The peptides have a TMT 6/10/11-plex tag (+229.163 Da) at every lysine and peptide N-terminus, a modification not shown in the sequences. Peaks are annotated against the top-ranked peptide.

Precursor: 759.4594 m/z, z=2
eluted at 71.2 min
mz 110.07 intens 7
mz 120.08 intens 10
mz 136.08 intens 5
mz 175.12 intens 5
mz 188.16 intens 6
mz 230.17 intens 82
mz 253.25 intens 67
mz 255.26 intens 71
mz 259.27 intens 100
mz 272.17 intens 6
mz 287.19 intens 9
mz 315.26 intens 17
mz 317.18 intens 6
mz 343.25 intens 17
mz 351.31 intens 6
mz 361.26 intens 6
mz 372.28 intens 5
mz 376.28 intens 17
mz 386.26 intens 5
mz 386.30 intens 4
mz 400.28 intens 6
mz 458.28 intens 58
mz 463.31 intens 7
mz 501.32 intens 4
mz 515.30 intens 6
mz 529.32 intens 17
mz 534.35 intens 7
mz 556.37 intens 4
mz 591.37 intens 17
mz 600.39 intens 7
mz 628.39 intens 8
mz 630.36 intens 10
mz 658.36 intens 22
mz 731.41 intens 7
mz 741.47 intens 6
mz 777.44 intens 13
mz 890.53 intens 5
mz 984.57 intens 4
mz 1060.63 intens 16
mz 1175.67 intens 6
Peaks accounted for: 376.28 is y1 +K, 463.31 is y2 +S, 534.35 is y3 +A, 591.37 is y4 +G, 777.44 is y5 +W, 890.53 is y6 +L, 1060.63 is y8 +GL, 1175.67 is y9 +D, 343.25 is b1 +L, 458.28 is b2 +D, 515.30 is b3 +G, 628.39 is b4 +L, 741.47 is b5 +L, 984.57 is b7 +WG, 315.26 is a1, 600.39 is a4, 230.17 is whole tag
Sequences that fit:
#1 LDGLLWGASK (prob. 99%)
Mods: only the fixed ones
Molecular formula: C65[13C]8H118N14[15N]2O18
Theoretical neutral mass: 1516.9019 Da
Intensity explained: 43%
Backbone bonds with an ion: 9 of 9
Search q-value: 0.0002
Observed mass: 1516.904 Da

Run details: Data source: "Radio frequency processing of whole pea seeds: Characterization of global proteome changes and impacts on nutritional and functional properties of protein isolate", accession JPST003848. The sample was prepared from Lathyrus oleraceus subsp. oleraceus. Conditions of this sample: material: seed protein isolate. Proteins were digested with trypsin. MS used: Q Exactive.